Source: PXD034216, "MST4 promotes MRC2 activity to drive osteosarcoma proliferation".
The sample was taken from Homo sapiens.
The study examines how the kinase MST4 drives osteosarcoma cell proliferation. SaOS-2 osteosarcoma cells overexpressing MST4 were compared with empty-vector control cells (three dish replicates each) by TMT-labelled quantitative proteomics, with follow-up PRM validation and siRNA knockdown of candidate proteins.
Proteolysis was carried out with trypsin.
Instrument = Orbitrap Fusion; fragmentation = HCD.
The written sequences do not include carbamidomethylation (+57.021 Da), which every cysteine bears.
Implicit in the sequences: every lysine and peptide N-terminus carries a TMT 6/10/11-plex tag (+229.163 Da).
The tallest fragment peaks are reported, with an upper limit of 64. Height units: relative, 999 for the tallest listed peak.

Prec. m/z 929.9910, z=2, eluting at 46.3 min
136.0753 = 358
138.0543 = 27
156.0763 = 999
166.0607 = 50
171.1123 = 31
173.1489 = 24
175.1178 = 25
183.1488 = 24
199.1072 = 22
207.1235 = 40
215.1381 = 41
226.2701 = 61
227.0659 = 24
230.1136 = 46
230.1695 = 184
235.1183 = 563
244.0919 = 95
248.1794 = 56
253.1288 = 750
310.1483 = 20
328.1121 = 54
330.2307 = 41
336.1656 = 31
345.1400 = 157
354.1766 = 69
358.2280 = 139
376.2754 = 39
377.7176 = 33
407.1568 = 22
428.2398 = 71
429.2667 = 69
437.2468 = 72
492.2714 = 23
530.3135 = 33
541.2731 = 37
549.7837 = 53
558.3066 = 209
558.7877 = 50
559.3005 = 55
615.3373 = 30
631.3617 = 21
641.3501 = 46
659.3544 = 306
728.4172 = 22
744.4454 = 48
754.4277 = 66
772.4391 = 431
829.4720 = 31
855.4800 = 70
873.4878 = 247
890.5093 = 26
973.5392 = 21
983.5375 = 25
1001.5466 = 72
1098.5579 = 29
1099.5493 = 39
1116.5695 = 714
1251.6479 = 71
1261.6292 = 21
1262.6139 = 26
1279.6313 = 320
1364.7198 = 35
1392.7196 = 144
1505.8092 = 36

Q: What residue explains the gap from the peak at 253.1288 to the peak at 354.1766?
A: They sit 101.0478 apart, and that matches threonine (T) (residue mass 101.0477).

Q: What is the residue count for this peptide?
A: 14 residues in total.

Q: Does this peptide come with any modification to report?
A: No modification to report.

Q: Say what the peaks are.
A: 136.0753 is immonium Y | 156.0763 is y1 | 171.1123 is int(TP-CO) | 199.1072 is int(TP) | 215.1381 is int(TL) | 230.1136 is int(TQ) | 230.1695 is whole tag | 235.1183 is y2-H2O | 244.0919 is int(QD) | 253.1288 is y2 | 330.2307 is a1 | 336.1656 is y3-H2O | 345.1400 is int(TQD) | 354.1766 is y3 | 358.2280 is b1 | 407.1568 is int(QDY) | 429.2667 is b2 | 530.3135 is a3 | 558.3066 is b3 | 631.3617 is a4 | 641.3501 is b4-H2O | 659.3544 is b4 | 744.4454 is a5 | 754.4277 is b5-H2O | 772.4391 is b5 | 855.4800 is b6-H2O | 873.4878 is b6 | 983.5375 is b7-H2O | 1001.5466 is b7 | 1098.5579 is b8-H2O | 1099.5493 is b8-NH3 | 1116.5695 is b8 | 1261.6292 is b9-H2O | 1262.6139 is b9-NH3 | 1279.6313 is b9 | 1364.7198 is a10 | 1392.7196 is b10 | 1505.8092 is b11

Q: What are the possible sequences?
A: QAETLTQDYIITPH
Reliability: high

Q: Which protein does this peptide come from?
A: WD repeat-containing protein 70 (WDR70, Q9NW82), residues 521 to 534.

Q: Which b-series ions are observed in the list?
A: b1, b2, b3, b4, b5, b6, b7, b8, b9, b10 and b11.

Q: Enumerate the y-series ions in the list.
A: y1, y2 and y3.